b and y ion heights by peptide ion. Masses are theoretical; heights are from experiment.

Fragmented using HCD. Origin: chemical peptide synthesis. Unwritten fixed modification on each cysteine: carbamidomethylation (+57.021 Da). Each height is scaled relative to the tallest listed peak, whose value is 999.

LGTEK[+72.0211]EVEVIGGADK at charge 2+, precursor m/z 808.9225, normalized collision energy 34
1503.754	33 = y14
1446.732	21 = y13
1345.685	65 = y12
1216.642	319 = y11
1057.541	31 = b9
1016.526	584 = y10
958.473	48 = b8
887.483	501 = y9
829.430	40 = b7
788.415	472 = y8
730.362	54 = b6
659.372	285 = y7
601.319	36 = b5
560.304	535 = y6
447.220	999 = y5
401.203	41 = b4
390.198	245 = y4
333.177	66 = y3
272.160	143 = b3
262.140	209 = y2
171.113	142 = b2
147.113	164 = y1

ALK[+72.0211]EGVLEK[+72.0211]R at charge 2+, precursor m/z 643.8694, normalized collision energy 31
1112.620	4 = b9
1102.610	341 = y8
902.494	999 = y7
783.461	3 = b7
773.452	913 = y6
716.430	179 = y5
670.377	50 = b6
617.362	423 = y4
608.351	44 = y9++
571.309	50 = b5
556.814	20 = b9++
551.809	185 = y8++
514.287	73 = b4
504.278	237 = y3
385.245	464 = b3
375.235	260 = y2
185.128	189 = b2
175.119	215 = y1

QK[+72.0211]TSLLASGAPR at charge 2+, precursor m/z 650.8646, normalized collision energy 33
1172.663	63 = y11
1029.557	19 = b10
972.547	999 = y10
901.499	27 = b8
871.500	439 = y9
784.468	208 = y8
671.383	529 = y7
630.346	7 = b5
558.299	571 = y6
517.262	13 = b4
487.262	265 = y5
430.230	50 = b3
400.230	101 = y4
343.209	27 = y3
329.182	164 = b2
272.172	78 = y2
175.119	82 = y1

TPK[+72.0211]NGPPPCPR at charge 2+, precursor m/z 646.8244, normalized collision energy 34
780.382	999 = y7
667.341	19 = b6
596.301	28 = y10++
570.288	135 = b5
513.267	154 = b4
399.224	278 = b3
390.695	106 = y7++
272.172	208 = y2
199.108	110 = b2
175.119	254 = y1

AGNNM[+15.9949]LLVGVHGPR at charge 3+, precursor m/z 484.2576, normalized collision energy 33
947.578	183 = y9
834.494	443 = y8
721.410	745 = y7
622.342	999 = y6
617.271	32 = b6
604.832	26 = y11++
565.320	105 = y5
547.811	47 = y10++
504.187	29 = b5
474.293	156 = y9++
466.252	544 = y4
417.751	285 = y8++
361.209	306 = y7++
357.152	26 = b4
329.193	458 = y3
311.675	274 = y6++
283.164	27 = y5++
272.172	101 = y2
243.109	48 = b3
233.630	409 = y4++
175.119	207 = y1
129.066	119 = b2

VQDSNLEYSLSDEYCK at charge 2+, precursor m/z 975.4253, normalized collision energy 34
1722.716	278 = y14
1607.689	225 = y13
1406.614	333 = y11
1293.530	641 = y10
1164.488	999 = y9
1001.424	998 = y8
914.392	491 = y7
801.308	655 = y6
714.276	297 = y5
599.249	574 = y4
544.236	108 = b5
470.207	538 = y3
430.193	210 = b4
343.161	404 = b3
307.143	714 = y2
228.134	671 = b2
147.113	233 = y1

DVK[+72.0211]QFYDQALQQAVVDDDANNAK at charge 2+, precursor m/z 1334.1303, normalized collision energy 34
961.422	704 = y9
862.354	638 = y8
747.327	540 = y7
517.273	487 = y5
446.236	449 = y4
415.219	999 = b3
332.193	580 = y3
218.150	621 = y2
147.113	293 = y1

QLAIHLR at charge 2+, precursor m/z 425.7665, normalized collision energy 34
722.467	458 = y6
426.271	51 = b4
361.737	185 = y6++
313.187	34 = b3
288.203	112 = y2
242.150	96 = b2
175.119	999 = y1